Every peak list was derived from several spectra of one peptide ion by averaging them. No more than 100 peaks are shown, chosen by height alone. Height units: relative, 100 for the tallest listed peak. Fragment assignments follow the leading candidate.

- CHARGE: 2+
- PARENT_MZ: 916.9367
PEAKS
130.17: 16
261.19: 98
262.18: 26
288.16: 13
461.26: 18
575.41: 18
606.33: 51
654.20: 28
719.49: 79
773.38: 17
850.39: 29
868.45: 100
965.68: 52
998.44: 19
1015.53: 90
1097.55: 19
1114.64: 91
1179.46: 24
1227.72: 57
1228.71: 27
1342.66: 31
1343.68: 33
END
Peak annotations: 261.19 [y2 +NK], 606.33 [y5 +DTE], 719.49 [y6 +L], 965.68 [y8 +FV], 1179.46 [y10 +DV], 773.38 [y13++ +NHD], 288.16 [b3 +SSL], 654.20 [b6 +NHD], 868.45 [b8 +DV], 1015.53 [b9 +F], 1114.64 [b10 +V], 1227.72 [b11 +L], 1342.66 [b12 +D], 130.17 [y1-NH3], 850.39 [b8-H2O], 998.44 [b9-NH3], 1097.55 [b10-NH3], 1228.71 [b11 M+1]
Possible sequences:
1. SSLNHDDVFVLDTENK	very high
Modified residues: none
Intensity explained: 90%
Order not shown by the fragments: S1-L3, N4-D6, D7-V8, T13-E14, N15-K16

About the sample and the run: The biological source of the sample is Zea mays. Fragmentation was done with HCD. MS2 resolution: low (0.5 m/z tolerance).